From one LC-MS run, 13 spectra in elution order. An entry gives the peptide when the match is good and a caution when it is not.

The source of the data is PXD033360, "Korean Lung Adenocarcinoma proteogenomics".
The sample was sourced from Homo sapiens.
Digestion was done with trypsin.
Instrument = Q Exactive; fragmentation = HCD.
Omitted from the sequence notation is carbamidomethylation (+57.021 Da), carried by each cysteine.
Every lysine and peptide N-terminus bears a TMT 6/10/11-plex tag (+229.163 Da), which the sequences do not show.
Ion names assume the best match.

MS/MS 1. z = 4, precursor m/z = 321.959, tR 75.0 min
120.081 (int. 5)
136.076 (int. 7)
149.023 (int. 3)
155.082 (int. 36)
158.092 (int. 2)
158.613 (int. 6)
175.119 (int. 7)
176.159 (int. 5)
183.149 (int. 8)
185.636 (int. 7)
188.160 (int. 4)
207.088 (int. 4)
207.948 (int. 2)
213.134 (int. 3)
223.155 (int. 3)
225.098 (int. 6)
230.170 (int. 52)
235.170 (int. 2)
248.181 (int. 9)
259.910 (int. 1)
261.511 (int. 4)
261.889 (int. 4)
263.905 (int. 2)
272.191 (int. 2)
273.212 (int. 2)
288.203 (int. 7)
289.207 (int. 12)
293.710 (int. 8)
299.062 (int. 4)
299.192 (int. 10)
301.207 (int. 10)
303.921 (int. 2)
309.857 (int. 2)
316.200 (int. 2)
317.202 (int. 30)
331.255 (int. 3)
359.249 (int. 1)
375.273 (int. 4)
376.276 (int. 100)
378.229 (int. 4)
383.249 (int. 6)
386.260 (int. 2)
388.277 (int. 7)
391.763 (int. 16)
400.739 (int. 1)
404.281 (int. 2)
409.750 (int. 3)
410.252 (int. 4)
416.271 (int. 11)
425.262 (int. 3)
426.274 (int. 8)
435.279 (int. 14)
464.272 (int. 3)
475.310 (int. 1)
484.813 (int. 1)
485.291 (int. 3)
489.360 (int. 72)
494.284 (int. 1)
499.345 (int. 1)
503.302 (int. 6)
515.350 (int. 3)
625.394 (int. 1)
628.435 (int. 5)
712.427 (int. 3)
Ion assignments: 376.28 y1; 230.17 cleaved tag; 317.20 b1; 391.76 y4(2+); 435.28 y5(2+); 289.21 a1; 416.27 b2; 426.27 y5-H2O(2+); 388.28 a2; 225.10 internal SH; 383.25 y4-NH3(2+); 503.30 b3; 628.44 y3-NH3; 261.51 y4(3+); 207.09 internal SH-H2O; 485.29 b3-H2O; 515.35 y2-NH3; 359.25 y1-NH3; 484.81 y6(2+); 475.31 a3; 494.28 internal SHLR
Top hit: SVSHLRK
Chance of being right: 0.95
Modifications: only the fixed ones
Calculated monoisotopic mass: 1283.8079 Da

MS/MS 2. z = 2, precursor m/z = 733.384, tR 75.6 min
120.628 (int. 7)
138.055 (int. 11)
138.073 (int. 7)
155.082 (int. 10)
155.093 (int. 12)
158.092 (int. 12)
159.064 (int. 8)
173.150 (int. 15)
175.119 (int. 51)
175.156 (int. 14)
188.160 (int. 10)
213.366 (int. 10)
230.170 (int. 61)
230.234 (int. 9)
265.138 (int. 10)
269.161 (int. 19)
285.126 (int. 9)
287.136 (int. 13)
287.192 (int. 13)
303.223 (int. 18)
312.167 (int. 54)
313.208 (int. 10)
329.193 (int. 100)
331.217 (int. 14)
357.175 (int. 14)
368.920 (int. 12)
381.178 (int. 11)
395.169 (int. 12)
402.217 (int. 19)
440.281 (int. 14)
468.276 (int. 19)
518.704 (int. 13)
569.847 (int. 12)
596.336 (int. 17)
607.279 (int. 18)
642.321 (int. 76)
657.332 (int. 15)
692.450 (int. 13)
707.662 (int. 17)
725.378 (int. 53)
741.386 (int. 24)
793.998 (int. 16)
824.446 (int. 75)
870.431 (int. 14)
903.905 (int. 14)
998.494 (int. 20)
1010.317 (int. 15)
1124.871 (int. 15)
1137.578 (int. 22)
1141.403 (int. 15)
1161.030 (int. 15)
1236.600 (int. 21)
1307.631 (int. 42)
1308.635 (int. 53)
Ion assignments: 329.19 y3; 642.32 y6; 824.45 b5; 230.17 cleaved tag; 312.17 y3-NH3; 725.38 b4; 175.12 y1; 741.39 y7; 1137.58 b8; 998.49 y9; 468.28 b2; 303.22 a1; 596.34 b3; 357.18 internal QEV; 870.43 y8; 440.28 a2; 331.22 b1; 158.09 y1-NH3; 395.17 internal HQE; 155.08 internal PG
Top hit: THQEVPSEPGR
Chance of being right: 0.99
Modifications: only the fixed ones
Calculated monoisotopic mass: 1464.7524 Da

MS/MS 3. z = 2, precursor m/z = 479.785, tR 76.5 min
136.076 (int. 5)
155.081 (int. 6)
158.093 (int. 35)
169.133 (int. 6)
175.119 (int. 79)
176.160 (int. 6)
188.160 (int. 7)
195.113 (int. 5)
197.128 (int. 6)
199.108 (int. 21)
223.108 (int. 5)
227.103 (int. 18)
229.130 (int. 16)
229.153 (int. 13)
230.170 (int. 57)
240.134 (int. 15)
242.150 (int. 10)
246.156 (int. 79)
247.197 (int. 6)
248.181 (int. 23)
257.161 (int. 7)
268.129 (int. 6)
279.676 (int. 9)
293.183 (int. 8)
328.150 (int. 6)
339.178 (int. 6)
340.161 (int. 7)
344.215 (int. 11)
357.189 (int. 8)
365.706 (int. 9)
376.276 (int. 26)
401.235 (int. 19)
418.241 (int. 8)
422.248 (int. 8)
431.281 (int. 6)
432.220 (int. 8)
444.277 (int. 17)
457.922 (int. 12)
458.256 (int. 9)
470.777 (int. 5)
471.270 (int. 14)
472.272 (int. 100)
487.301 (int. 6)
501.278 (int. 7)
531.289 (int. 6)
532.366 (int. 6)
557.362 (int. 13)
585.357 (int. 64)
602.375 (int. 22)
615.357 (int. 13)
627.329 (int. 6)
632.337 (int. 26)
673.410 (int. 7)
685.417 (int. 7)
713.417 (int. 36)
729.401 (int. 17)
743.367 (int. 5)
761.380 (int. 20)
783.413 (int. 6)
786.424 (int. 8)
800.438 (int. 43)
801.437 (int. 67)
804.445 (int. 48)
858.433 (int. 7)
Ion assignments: 472.27 b3; 175.12 y1; 246.16 y2; 585.36 b4; 230.17 cleaved tag; 713.42 b5; 158.09 y1-NH3; 401.24 b2; 444.28 a3; 229.13 y2-NH3; 471.27 precursor-NH3(2+); 615.36 y6; 557.36 a4; 344.22 b1; 242.15 internal LQ; 357.19 y3-NH3; 685.42 a5; 487.30 y4; 470.78 precursor-H2O(2+)
Top hit: NGALQAR
Chance of being right: 0.99
Modifications: only the fixed ones
Calculated monoisotopic mass: 957.5559 Da

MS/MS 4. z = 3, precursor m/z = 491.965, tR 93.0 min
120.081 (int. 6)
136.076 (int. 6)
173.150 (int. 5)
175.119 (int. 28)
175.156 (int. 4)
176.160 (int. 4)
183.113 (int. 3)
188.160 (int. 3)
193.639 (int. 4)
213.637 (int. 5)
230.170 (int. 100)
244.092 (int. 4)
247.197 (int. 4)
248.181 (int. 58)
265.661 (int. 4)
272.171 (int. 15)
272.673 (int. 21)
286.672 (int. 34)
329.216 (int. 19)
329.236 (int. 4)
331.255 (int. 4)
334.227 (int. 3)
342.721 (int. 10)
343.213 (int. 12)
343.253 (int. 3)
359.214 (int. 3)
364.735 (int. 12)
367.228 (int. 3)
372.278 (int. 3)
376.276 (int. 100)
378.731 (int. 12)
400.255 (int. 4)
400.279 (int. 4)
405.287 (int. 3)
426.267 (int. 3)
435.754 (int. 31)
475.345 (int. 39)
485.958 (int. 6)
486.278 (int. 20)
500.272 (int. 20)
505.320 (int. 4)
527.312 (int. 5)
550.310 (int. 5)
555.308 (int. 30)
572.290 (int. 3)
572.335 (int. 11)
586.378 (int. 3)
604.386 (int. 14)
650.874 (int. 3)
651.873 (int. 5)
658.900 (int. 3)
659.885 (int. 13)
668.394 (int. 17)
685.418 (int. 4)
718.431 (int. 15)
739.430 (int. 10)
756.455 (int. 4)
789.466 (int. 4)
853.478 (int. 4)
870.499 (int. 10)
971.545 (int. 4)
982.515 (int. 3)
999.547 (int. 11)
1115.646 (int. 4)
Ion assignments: 376.28 y1; 230.17 cleaved tag; 475.35 y2; 435.75 b5(2+); 500.27 b6(2+); 718.43 y4; 604.39 y3; 378.73 b4(2+); 999.55 b6; 870.50 b5; 739.43 b4-NH3; 485.96 precursor-H2O(3+); 971.55 a6; 756.46 b4; 853.48 b5-NH3; 193.64 b1(2+); 586.38 y3-H2O; 982.52 b6-NH3
Top hit: RQLENEVK
Chance of being right: 0.95
Modifications: only the fixed ones
Calculated monoisotopic mass: 1472.8717 Da

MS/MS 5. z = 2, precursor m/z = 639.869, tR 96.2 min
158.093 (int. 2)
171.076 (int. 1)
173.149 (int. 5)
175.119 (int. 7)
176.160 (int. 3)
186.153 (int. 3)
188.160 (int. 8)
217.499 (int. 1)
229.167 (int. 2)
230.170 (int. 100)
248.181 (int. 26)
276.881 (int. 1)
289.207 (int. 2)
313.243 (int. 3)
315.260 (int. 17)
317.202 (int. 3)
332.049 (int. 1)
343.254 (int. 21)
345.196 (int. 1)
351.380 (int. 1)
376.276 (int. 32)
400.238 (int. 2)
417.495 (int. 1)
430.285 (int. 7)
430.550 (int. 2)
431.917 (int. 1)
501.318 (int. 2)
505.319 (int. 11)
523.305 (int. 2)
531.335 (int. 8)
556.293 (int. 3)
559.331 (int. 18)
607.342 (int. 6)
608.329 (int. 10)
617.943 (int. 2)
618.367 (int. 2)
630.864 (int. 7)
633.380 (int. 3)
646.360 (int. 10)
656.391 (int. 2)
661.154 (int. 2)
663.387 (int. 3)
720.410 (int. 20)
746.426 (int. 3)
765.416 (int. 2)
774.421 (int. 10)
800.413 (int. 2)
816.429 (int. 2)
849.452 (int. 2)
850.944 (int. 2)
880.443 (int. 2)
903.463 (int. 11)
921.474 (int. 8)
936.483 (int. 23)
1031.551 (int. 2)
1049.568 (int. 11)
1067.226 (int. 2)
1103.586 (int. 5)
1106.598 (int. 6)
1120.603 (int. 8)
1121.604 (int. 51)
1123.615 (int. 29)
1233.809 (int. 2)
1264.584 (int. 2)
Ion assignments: 230.17 cleaved tag; 376.28 y1; 936.48 y6; 343.25 b1; 720.41 y4; 559.33 b3; 315.26 a1; 505.32 y2; 903.46 b6; 774.42 b5; 646.36 b4; 531.34 a3; 430.29 b2; 630.86 precursor-H2O(2+); 746.43 a5; 633.38 y3; 849.45 y5; 618.37 a4
Top hit: LSESQEK
Chance of being right: 0.80
Other candidates: ISESQEK, probability 0.15
These differ only by I and L, which have the same mass.

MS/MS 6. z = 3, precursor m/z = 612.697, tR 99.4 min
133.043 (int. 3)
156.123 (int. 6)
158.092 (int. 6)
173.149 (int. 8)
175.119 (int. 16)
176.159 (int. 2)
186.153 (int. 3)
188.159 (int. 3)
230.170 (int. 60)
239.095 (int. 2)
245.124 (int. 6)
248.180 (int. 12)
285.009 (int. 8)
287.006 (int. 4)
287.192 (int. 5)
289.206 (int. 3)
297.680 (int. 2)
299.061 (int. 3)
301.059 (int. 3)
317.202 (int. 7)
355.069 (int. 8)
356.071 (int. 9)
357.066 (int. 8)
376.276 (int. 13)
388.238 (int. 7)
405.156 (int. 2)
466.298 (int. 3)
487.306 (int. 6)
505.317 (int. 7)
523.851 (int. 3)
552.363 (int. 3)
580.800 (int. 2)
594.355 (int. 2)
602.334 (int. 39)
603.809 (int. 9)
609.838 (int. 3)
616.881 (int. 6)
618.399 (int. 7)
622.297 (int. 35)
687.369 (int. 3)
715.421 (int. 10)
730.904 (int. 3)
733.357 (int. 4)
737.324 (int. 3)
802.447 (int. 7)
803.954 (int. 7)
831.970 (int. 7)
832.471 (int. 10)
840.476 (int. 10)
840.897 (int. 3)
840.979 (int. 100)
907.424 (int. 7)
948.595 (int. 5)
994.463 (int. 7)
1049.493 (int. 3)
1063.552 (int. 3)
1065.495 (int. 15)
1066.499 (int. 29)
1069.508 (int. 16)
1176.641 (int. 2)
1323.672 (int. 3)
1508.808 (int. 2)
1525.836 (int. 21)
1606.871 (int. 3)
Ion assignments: 230.17 cleaved tag; 376.28 y1; 618.40 y3; 505.32 y2; 487.31 y2-H2O; 616.88 y7(2+); 287.19 b1; 733.36 b5; 552.36 y6(2+); 730.90 b10(2+); 609.84 b8(2+); 523.85 y5(2+)
Top hit: GSTEEGAKLEK
Chance of being right: 0.90
Modifications: only the fixed ones
Calculated monoisotopic mass: 1835.0609 Da
Another precursor seems to contribute: SAVDLSCSR (2+, m/z 612.31): 175.12 y1; 388.24 b2; 602.33 b4; 622.30 y5; 715.42 b5; 737.32 y6; 802.45 b6; 907.42 y8

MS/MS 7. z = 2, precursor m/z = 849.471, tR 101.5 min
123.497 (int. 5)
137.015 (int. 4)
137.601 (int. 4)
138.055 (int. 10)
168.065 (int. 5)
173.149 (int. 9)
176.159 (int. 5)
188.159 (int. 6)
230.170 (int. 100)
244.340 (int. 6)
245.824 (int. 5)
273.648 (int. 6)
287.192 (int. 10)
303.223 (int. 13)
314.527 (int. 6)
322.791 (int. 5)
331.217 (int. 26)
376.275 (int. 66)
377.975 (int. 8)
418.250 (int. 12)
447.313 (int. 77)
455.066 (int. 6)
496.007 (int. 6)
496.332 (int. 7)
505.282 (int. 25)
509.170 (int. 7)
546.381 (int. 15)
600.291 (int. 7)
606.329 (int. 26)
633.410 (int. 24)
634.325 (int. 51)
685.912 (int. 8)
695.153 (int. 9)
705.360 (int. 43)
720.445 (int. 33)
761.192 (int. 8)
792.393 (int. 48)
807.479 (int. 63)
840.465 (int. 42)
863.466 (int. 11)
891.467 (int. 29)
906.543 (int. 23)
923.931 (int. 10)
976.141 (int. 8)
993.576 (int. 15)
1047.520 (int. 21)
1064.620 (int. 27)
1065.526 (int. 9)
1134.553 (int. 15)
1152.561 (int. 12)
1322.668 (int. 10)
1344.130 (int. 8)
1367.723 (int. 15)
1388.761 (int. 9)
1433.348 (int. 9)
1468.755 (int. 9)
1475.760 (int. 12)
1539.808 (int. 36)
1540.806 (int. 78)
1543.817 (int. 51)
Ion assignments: 230.17 cleaved tag; 447.31 y2; 376.28 y1; 807.48 y6; 634.33 b4; 792.39 b6; 705.36 b5; 840.47 precursor-H2O(2+); 720.45 y5; 891.47 b7; 1064.62 y9; 331.22 b1; 606.33 a4; 505.28 b3; 633.41 y4; 906.54 y7; 1047.52 b9-H2O; 546.38 y3; 1134.55 b10-H2O; 993.58 y8; 1367.72 y12; 303.22 a1; 418.25 b2; 1152.56 b10; 863.47 a7; 1322.67 b12; 1065.53 b9
Top hit: TSSEASVSSSVAK
Chance of being right: 0.99
Modifications: only the fixed ones
Calculated monoisotopic mass: 1696.9249 Da

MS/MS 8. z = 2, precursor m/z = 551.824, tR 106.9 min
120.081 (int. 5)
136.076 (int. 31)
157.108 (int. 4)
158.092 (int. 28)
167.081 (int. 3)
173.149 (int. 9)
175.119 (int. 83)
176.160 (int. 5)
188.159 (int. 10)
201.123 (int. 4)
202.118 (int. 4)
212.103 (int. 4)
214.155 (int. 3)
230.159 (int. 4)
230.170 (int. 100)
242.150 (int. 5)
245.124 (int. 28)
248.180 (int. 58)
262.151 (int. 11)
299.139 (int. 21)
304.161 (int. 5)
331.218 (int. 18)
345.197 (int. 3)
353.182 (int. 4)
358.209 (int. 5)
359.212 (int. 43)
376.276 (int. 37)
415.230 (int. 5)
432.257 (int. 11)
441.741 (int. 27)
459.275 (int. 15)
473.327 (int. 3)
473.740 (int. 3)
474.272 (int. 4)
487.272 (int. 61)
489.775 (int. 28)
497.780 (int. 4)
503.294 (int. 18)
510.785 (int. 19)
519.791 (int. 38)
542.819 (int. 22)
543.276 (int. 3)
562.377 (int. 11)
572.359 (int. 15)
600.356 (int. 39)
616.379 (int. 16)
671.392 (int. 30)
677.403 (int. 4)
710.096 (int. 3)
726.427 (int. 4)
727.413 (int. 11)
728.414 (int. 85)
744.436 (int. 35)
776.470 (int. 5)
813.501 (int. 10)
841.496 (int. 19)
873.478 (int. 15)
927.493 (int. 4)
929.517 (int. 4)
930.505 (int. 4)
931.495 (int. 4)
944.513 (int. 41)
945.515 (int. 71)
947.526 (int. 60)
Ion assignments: 230.17 cleaved tag; 728.41 b5; 175.12 y1; 487.27 b2; 359.21 b1; 600.36 b3; 744.44 y7; 671.39 b4; 245.12 y2-NH3; 158.09 y1-NH3; 542.82 precursor-H2O(2+); 841.50 b6; 503.29 y5; 331.22 a1; 616.38 y6; 459.28 a2; 572.36 a3; 262.15 y2; 727.41 y7-NH3; 432.26 y4; 813.50 a6; 242.15 internal QI; 415.23 y4-NH3; 358.21 y3-NH3; 201.12 internal LS; 157.11 y1-H2O; 726.43 y7-H2O; 214.16 internal QI-CO
Top hit: EQIAGLSR
Chance of being right: 0.99
Modifications: only the fixed ones
Calculated monoisotopic mass: 1101.6345 Da

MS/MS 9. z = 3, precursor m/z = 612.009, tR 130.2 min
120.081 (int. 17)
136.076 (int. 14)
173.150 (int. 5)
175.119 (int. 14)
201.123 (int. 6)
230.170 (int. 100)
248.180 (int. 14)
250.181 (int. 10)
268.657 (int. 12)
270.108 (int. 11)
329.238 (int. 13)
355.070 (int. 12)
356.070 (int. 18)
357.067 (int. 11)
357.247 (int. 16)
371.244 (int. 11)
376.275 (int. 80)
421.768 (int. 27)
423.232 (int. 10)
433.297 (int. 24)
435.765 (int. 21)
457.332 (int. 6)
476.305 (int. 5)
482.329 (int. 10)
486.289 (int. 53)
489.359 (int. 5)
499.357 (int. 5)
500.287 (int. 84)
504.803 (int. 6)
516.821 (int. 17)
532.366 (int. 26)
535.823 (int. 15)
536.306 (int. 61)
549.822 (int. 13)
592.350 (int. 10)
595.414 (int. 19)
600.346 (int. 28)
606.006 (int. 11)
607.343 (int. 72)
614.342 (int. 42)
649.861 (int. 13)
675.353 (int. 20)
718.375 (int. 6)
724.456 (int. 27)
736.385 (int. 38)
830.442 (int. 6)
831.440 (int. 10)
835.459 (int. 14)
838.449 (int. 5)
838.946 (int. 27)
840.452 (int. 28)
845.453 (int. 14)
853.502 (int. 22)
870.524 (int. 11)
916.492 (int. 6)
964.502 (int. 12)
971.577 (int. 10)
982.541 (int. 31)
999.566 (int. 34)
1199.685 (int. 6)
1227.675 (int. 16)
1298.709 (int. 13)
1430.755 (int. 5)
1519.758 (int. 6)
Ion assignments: 230.17 cleaved tag; 500.29 b6(2+); 376.28 y1; 607.34 y3; 536.31 y2; 614.34 b8(2+); 736.39 y4; 999.57 b6; 982.54 b6-NH3; 724.46 b4-NH3; 853.50 b5-NH3; 435.77 b5(2+); 595.41 b3-NH3; 1227.68 b8; 835.46 y5; 649.86 b9(2+); 549.82 b7(2+); 1298.71 b9; 964.50 y6; 268.66 y2(2+); 371.24 b4(2+); 870.52 b5; 606.01 precursor-H2O(3+); 482.33 b2-NH3; 971.58 a6; 250.18 b2(2+); 1199.69 a8; 718.38 y4-H2O; 499.36 b2
Top hit: LRLEEEVEACK
Chance of being right: 0.99
Modifications: only the fixed ones
Calculated monoisotopic mass: 1833.0072 Da

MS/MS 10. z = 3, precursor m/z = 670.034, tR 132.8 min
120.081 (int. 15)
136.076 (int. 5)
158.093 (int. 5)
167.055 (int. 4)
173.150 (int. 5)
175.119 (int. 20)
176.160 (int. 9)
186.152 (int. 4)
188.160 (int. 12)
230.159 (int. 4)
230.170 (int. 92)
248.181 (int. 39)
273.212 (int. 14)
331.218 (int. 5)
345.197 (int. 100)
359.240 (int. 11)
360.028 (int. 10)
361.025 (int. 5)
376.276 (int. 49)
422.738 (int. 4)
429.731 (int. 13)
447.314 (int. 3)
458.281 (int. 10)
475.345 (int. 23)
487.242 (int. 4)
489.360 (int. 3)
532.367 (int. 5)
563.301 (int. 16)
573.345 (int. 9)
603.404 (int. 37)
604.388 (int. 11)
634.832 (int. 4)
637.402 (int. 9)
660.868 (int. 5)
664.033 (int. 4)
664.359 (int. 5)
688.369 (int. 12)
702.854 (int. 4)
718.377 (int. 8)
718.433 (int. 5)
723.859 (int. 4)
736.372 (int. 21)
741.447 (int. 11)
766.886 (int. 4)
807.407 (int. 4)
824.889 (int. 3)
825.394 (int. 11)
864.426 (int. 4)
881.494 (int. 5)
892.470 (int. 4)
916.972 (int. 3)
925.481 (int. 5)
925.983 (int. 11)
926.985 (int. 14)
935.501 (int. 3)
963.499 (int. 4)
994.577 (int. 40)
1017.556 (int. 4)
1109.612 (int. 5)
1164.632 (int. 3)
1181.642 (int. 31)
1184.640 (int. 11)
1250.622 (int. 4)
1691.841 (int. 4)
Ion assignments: 230.17 cleaved tag; 376.28 y1; 475.35 y2; 120.08 F immonium; 688.37 b4; 741.45 y4; 604.39 y3; 573.35 b3; 718.38 y9(2+); 660.87 y8(2+); 664.36 precursor-NH3(3+); 331.22 b1; 422.74 b5(2+); 702.85 b9(2+); 1017.56 y6; 1250.62 b8-NH3; 664.03 precursor-H2O(3+); 1164.63 y7
Top hit: TLEDRFFEHEVK
Chance of being right: 0.99
Modifications: only the fixed ones
Calculated monoisotopic mass: 2007.0831 Da

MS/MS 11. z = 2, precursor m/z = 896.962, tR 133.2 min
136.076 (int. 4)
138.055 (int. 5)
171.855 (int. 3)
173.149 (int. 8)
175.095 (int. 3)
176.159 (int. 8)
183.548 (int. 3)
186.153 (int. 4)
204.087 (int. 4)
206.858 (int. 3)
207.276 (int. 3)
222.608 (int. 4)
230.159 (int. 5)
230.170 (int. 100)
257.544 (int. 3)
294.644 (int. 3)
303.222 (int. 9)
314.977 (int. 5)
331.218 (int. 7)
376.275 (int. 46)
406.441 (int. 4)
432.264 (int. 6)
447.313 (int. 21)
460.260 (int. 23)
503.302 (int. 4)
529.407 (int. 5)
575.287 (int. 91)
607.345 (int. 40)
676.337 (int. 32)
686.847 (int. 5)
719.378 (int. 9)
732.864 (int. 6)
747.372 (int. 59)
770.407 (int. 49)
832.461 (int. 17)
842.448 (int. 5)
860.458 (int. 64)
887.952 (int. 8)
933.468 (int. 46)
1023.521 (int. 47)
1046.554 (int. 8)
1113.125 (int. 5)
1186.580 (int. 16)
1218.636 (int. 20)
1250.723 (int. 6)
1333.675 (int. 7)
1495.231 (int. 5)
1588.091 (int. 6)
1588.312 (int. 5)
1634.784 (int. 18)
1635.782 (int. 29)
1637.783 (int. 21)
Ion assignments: 230.17 cleaved tag; 575.29 b3; 860.46 b6; 747.37 b5; 770.41 y4; 1023.52 b7; 933.47 y5; 376.28 y1; 607.35 y3; 676.34 b4; 460.26 b2; 447.31 y2; 1218.64 y8; 832.46 a6; 1186.58 b8; 719.38 a5; 303.22 a1; 1046.55 y6; 887.95 precursor-H2O(2+); 1333.68 y9; 331.22 b1; 432.26 a2; 842.45 b6-H2O; 136.08 Y immonium
Top hit: TEDTALYYCAK
Chance of being right: 0.99
Modifications: only the fixed ones
Calculated monoisotopic mass: 1791.9119 Da

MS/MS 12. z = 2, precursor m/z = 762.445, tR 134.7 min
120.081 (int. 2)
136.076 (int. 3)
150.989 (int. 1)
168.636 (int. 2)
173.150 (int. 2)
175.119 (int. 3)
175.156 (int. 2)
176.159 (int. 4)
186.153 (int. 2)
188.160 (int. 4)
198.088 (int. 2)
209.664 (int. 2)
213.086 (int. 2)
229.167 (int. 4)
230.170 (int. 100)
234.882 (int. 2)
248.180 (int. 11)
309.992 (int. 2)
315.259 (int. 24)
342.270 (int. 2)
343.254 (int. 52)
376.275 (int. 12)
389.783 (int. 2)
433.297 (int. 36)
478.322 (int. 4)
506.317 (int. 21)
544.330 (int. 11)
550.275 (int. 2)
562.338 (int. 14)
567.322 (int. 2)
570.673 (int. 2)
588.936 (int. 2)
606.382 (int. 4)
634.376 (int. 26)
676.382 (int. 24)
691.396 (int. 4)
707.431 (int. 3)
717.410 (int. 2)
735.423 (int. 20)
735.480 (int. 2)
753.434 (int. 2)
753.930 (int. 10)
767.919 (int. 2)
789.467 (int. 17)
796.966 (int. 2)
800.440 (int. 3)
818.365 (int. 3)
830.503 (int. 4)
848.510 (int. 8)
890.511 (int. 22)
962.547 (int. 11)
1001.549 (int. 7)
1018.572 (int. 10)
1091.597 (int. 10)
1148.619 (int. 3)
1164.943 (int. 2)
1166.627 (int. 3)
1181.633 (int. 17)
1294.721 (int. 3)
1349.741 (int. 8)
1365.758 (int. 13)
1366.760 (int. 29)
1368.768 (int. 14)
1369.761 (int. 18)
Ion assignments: 230.17 cleaved tag; 343.25 b1; 433.30 y2; 634.38 b3; 315.26 a1; 676.38 y4; 890.51 y6; 506.32 b2; 735.42 b4; 1181.63 y8; 789.47 y5; 562.34 y3; 376.28 y1; 962.55 b6; 544.33 y3-H2O; 1091.60 b7; 1018.57 y7; 753.93 precursor-NH3(2+); 848.51 b5; 1001.55 y7-NH3; 606.38 a3; 478.32 a2; 830.50 b5-H2O; 136.08 Y immonium; 707.43 a4; 1148.62 b8; 717.41 b4-H2O; 753.43 precursor-H2O(2+)
Top hit: LYQTLNEGK
Chance of being right: 0.99
Modifications: only the fixed ones
Calculated monoisotopic mass: 1522.8761 Da

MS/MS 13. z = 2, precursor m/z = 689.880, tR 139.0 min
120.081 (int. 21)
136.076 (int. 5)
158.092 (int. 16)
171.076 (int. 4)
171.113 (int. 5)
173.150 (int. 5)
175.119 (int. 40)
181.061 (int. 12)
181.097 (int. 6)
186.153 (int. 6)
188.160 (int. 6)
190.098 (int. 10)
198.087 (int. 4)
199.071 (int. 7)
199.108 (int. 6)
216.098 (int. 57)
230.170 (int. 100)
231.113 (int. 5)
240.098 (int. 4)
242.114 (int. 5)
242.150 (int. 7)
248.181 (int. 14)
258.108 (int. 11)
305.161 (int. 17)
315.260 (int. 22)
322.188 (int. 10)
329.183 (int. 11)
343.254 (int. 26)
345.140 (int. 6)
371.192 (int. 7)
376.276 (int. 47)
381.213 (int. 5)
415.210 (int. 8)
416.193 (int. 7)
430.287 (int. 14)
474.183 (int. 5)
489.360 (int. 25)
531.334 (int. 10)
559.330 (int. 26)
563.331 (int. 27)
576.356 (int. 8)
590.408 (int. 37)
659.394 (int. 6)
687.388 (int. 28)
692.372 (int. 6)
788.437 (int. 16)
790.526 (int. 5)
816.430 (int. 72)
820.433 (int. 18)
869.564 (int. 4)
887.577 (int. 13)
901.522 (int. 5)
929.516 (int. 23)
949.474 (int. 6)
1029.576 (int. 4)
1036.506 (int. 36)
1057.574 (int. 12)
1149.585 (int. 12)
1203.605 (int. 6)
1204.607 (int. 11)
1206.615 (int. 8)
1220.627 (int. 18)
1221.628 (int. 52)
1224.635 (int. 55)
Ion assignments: 230.17 cleaved tag; 816.43 b5; 175.12 y1; 1036.51 y8; 687.39 b4; 563.33 y4; 559.33 b3; 343.25 b1; 929.52 b6; 315.26 a1; 120.08 F immonium; 820.43 y6; 305.16 y2-NH3; 158.09 y1-NH3; 788.44 a5; 430.29 b2; 1057.57 b7; 531.33 a3; 322.19 y2; 371.19 internal QEL; 659.39 a4; 949.47 y7; 345.14 internal SEQ; 692.37 y5; 474.18 internal SEQE; 901.52 a6; 1029.58 a7
Top hit: LSEQELQFR
Chance of being right: 0.99
Modifications: only the fixed ones
Calculated monoisotopic mass: 1377.7455 Da